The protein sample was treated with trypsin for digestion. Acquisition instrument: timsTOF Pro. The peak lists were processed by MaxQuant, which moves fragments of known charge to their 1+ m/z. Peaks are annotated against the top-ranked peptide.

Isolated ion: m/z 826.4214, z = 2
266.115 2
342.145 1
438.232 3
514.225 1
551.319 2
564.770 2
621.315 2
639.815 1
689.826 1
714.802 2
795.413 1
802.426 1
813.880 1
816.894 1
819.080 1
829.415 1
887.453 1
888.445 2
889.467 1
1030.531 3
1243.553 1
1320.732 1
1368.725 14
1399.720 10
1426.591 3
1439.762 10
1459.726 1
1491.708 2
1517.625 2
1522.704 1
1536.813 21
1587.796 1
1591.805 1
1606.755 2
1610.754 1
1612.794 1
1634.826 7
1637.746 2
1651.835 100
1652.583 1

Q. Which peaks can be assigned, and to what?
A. 266.115 is b_3-H2O, 438.232 is y_3, 551.319 is y_4, 1030.531 is y_8, 1368.725 is y_11, 1439.762 is y_12, 1536.813 is y_13, 1651.835 is precursor

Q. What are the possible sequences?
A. DPAPLQHQVDIYQK
ID confidence: confident, 99%

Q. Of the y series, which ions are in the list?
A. y3, y4, y8, y11, y12 and y13.

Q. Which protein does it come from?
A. Transketolase (Tkt, P40142), residues 191 to 204; the same sequence is also encoded elsewhere (other genes: 1).